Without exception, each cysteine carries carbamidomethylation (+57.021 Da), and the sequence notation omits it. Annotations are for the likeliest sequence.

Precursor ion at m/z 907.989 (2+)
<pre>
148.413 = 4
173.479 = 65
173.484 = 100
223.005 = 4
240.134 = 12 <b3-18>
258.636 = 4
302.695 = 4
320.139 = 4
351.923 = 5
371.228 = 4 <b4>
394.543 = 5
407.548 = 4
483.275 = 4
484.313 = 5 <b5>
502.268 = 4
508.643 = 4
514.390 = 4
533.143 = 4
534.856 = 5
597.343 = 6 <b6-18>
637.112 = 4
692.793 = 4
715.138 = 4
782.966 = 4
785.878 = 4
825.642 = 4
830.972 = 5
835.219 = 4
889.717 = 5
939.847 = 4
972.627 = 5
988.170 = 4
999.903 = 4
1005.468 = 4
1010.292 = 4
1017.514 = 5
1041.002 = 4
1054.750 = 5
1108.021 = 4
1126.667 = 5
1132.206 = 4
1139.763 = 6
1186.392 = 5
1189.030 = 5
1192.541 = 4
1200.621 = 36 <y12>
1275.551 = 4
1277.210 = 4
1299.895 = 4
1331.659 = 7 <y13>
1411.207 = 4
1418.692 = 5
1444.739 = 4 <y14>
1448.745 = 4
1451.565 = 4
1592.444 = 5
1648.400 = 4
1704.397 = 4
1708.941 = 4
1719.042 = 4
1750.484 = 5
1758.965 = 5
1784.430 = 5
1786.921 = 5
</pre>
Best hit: GTVLLMPN[+0.9840]GSSIITSAPR
Confidence: tentative
Alternative assignments: none found

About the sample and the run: The sample is from Chlamydomonas reinhardtii. Soluble secretome of mating Chlamydomonas reinhardtii gametes (plus and minus mixed) was analysed to find proteases and cleaved extracellular matrix proteins such as pherophorins. Proteins were fractionated by SDS-PAGE gel slices and identified by LC-MS/MS. Runs are replicate secretome preparations without a comparison between conditions. Sample details: material: soluble secretome of mating gametes; extract: SDS-PAGE gel slice, tryptic digest. Peptides were generated by digestion with trypsin. The instrument in this experiment was Orbitrap Fusion; ions were fragmented by HCD.